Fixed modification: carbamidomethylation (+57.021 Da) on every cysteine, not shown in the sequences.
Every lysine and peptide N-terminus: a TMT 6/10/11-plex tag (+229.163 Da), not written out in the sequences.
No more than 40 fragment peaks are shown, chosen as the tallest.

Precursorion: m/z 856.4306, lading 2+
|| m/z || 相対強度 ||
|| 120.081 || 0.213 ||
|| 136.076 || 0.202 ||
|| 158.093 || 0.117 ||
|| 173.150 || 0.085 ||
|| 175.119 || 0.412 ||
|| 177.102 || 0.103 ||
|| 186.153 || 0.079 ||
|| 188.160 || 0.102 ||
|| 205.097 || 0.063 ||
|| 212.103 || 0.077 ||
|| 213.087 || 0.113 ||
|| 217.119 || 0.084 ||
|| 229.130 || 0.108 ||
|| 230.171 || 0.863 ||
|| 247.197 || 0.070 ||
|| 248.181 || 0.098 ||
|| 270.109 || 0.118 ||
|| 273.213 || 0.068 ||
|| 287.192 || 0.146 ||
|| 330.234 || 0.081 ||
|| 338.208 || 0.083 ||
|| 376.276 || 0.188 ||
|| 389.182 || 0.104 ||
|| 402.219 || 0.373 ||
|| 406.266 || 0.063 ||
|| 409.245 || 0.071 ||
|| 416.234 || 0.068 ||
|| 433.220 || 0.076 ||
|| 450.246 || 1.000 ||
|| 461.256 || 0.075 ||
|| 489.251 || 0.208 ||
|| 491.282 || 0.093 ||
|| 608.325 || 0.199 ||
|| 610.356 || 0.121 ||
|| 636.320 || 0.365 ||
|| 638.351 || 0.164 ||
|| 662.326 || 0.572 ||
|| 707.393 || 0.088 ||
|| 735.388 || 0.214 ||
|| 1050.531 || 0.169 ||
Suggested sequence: GDSFVISDPDGFAR
P(correct): 99%
Chemical formula: C73[13C]4H115N18[15N]O25
Calculated mass: 1710.8416 Da
Mass error: +2.9 ppm
Intensity explained: 76%
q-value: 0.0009
Protein: HSF-type DNA-binding domain-containing protein (EMIHUDRAFT_224105, R1FI43)
Protein's organism: Emiliania huxleyi
Neutral mass: 1710.847 Da
Explained peaks:
175.119  y(1)
450.246  y(4)
662.326  y(6)
389.182  y(7)++
287.192  b(1)
402.219  b(2)
489.251  b(3)
636.320  b(4)
735.388  b(5)
1050.531  b(8)
158.093  y(1)-NH3
229.130  y(2)-NH3
433.220  y(4)-NH3
461.256  a(3)
608.325  a(4)
707.393  a(5)
177.102  int(GF-CO)
205.097  int(GF)
213.087  int(DP)
270.109  int(PDG)
120.081  immonium F
230.171  whole tag

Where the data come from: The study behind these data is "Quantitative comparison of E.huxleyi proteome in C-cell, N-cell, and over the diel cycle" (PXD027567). Source organism: Emiliania huxleyi. Protease for the digest: trypsin. MS instrument: Q Exactive HF | fragmentation: HCD.